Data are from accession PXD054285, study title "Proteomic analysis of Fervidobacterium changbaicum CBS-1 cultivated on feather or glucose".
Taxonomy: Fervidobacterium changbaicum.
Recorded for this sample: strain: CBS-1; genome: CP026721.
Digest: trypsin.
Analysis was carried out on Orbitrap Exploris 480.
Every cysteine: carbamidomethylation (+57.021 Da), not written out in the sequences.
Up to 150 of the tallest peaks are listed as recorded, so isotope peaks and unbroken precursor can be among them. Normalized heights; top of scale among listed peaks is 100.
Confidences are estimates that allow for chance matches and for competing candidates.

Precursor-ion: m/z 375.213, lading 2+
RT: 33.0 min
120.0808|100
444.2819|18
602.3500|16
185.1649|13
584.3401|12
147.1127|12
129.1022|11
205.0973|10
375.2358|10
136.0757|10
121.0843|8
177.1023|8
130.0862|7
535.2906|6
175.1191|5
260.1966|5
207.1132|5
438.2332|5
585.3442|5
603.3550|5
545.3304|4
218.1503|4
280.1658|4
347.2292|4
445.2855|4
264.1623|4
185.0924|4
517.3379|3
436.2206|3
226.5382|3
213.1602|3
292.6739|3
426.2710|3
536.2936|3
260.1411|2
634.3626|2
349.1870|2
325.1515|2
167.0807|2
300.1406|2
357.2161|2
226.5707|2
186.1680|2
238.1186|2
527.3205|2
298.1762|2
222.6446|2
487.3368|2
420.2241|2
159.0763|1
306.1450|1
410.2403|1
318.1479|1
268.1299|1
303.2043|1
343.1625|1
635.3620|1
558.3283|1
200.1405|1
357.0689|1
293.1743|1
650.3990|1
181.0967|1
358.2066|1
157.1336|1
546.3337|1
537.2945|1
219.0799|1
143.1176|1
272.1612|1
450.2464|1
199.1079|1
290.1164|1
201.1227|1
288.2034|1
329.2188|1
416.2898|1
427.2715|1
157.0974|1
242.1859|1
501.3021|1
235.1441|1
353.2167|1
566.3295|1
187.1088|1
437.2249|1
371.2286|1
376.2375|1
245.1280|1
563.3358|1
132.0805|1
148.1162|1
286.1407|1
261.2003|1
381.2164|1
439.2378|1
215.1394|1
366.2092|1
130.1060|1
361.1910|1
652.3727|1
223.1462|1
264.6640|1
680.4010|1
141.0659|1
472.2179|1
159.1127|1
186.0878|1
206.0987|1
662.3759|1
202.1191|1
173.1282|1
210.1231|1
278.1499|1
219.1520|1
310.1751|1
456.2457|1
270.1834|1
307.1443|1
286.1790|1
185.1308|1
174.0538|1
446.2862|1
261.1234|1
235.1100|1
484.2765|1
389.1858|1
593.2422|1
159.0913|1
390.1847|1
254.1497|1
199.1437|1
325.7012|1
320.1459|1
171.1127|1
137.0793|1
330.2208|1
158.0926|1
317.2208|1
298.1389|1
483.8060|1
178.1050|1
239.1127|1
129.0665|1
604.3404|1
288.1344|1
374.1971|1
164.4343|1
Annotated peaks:
147.1127,y1
260.1966,y2
347.2292,y3
444.2819,y4
222.6446,y4 2+
545.3304,y5
602.3500,y6
205.0973,b2
306.1450,b3
129.1022,y1-H2O
130.0862,y1-NH3
242.1859,y2-H2O
329.2188,y3-H2O
426.2710,y4-H2O
527.3205,y5-H2O
264.1623,y5-H2O 2+
584.3401,y6-H2O
292.6739,y6-H2O 2+
288.1344,b3-H2O
472.2179,b5-H2O
177.1023,a2
278.1499,a3
366.2092,p-H2O 2+
141.0659,internal-GT-H2O
157.0974,internal-PS-CO
159.0763,internal-GT
167.0807,internal-PS-H2O
171.1127,internal-TP-CO
173.1282,internal-SI-CO
181.0967,internal-TP-H2O
185.0924,internal-PS
199.1079,internal-TP
201.1227,internal-SI
268.1299,internal-TPS-H2O
280.1658,internal-PSI-H2O
286.1407,internal-TPS
298.1762,internal-PSI
343.1625,internal-GTPS
120.0808,Imm-F
121.0843,Imm-F 13C
130.1060,y1-H2O 13C
148.1162,y1 13C
178.1050,a2 13C
206.0987,b2 13C
223.1462,y4 2+ 13C
261.2003,y2 13C
264.6640,y5-H2O 2+ 13C
293.1743,y6-H2O 2+ 13C
427.2715,y4-H2O 13C
445.2855,y4 13C
446.2862,y4 13C2
546.3337,y5 13C
585.3442,y6-H2O 13C
603.3550,y6 13C
Putative peptide: FGTPSIK (99%)
Molecular formula: C35H56N8O10
Intensity explained: 66%
Bonds covered: 6 of 6
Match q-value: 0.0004
Protein match: Dipeptide epimerase (CBS1_07575, A0ABX5QT33)
Protein positions: 93-99
Protein's organism: Fervidobacterium changbaicum
Observed mass: 748.411 Da